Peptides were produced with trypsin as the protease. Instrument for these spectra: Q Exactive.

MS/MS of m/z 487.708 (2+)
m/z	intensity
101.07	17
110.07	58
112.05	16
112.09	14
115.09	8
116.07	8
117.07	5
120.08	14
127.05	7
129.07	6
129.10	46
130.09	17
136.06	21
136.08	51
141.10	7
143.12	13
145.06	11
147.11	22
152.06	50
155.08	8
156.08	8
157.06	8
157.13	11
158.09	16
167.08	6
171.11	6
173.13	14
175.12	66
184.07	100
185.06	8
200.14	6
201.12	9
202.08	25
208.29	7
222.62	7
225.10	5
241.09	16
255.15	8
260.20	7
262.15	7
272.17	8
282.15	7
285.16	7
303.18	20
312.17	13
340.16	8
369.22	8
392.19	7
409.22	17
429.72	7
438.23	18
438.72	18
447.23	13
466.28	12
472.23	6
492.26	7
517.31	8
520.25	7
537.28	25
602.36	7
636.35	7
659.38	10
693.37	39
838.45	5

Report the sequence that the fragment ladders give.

The precursor appears at m/z 487.708 with charge 2+; its neutral mass is 973.401 Da.

From the C-terminus, the y series, with water plus one proton (19.018) as its origin:
y1 175.12: +156.10 = R
y2 262.15: +87.03 = S
y3 409.22: +147.07 = F
y4 537.28: +128.06 = Q
y5 636.35: +99.07 = V
y6 693.37: +57.02 = G
MH+ - last y ion: 281.04 = a gap of unknown composition

Putting the steps together: {281.04}GVQFSR. This is not a full sequence.

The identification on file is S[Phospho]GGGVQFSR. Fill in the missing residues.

S[Phospho]GG weighs 281.041, for the gap of 281.04.
The peptide's calculated mass is 973.402 Da.

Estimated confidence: high, 99%
Peak labels: 175.12: y1, 262.15: y2, 409.22: y3, 537.28: y4, 636.35: y5, 693.37: y6, 158.09: y1-NH3, 392.19: y3-NH3, 520.25: y4-NH3, 127.05: b2-H3PO4, 184.07: b3-H3PO4, 241.09: b4-H3PO4, 340.16: b5-H3PO4, 438.72: precursor-H3PO4 2+, 285.16: GVQ internal, 101.07: immonium Q, 112.09: immonium R-NH3, 120.08: immonium F